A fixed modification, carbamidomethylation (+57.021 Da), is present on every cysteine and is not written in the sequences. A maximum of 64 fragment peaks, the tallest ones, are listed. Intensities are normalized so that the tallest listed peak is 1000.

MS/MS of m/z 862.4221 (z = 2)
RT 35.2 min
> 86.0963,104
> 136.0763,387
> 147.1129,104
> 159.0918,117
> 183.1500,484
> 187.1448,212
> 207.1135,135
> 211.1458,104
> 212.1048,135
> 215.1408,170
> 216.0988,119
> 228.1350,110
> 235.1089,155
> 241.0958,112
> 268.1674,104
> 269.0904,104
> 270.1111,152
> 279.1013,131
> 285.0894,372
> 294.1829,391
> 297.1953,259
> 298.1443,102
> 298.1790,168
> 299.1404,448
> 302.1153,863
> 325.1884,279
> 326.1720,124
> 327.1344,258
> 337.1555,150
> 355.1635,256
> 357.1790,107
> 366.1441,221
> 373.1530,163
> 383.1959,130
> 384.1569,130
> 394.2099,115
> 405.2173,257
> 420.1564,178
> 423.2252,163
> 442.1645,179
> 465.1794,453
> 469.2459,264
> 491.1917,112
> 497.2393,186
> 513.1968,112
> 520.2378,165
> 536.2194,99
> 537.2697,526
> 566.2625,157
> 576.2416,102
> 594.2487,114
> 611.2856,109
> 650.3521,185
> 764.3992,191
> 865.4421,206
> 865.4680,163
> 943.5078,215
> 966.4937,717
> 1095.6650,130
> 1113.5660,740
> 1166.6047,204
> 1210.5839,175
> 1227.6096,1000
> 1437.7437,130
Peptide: GDGGPINFTTNLNEFK
P(correct): 0.99
Mods: none
Elemental formula: C76H114N20O26
Precursor mass error: +4.8 ppm
Matched intensity: 54%
Bond coverage: 12 of 15
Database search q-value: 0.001
Residues whose order the peaks leave open: G1-G4
Assigned peaks:
147.1129 → y1
294.1829 → y2
423.2252 → y3
537.2697 → y4
650.3521 → y5
764.3992 → y6
865.4421 → y7
966.4937 → y8
1113.5660 → y9
1227.6096 → y10
1437.7437 → y12
384.1569 → b5
497.2393 → b6
611.2856 → b7
405.2173 → y3-18
520.2378 → y4-17
1210.5839 → y10-17
269.0904 → b4-18
366.1441 → b5-18
594.2487 → b7-17
469.2459 → a6
183.1500 → internal PI-28
211.1458 → internal PI
212.1048 → internal GGP
216.0988 → internal TN
228.1350 → internal IN
268.1674 → internal GPI
325.1884 → internal PIN
327.1344 → internal DGGP
357.1790 → internal LNE
86.0963 → Imm-L/I

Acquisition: In terms of species, the sample is from Schistosoma haematobium. Adult/egg ES from 72 h serum-free Basch culture, tegument by freeze/thaw/vortex, SEA by urea/SDS lysis; OFFGEL fractionation (24 fractions) or in-solution trypsin digest; C18 nanoLC, TripleTOF 5600 DDA (IDA, top 20). Enzyme: trypsin. The data come from TripleTOF 5600.